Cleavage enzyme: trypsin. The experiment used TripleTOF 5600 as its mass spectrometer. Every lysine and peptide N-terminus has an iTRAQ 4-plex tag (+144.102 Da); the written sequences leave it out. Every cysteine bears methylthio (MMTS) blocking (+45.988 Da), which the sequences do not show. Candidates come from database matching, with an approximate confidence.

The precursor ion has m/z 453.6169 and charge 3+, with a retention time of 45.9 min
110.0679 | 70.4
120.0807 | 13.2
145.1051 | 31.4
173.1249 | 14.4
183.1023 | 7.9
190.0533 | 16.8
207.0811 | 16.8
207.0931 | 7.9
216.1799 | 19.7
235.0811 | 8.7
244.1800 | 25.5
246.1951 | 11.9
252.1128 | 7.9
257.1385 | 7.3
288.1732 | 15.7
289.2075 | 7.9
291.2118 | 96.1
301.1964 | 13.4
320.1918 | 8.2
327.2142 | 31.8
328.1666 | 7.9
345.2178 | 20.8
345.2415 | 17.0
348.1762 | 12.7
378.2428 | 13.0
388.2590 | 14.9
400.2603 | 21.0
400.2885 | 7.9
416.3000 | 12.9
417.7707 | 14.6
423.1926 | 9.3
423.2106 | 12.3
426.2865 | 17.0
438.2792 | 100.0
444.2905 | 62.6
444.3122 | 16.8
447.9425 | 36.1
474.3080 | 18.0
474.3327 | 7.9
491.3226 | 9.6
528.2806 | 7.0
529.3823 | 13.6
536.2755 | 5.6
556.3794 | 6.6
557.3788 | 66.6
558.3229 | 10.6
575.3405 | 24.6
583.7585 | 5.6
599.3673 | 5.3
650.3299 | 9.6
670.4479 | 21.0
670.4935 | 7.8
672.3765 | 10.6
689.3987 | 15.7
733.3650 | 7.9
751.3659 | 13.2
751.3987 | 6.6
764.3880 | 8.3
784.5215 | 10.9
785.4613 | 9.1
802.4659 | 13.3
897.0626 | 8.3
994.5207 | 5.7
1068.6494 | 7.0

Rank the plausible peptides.
VTVILNHFK
Match probability: 0.99

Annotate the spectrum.
120.0807: Imm-F
216.1799: a1+
244.1800: b1+
288.1732: y3++
291.2118: y1+
327.2142: b2-H2O+
416.3000: a3+
426.2865: b3-H2O+
438.2792: y2+
444.2905: b3+
447.9425: prec-NH3+++
529.3823: a4+
557.3788: b4+
558.3229: y3-NH3+
575.3405: y3+
689.3987: y4+
802.4659: y5+
1068.6494: b8+

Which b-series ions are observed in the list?
b1, b3, b4 and b8.

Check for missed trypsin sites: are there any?
It has none.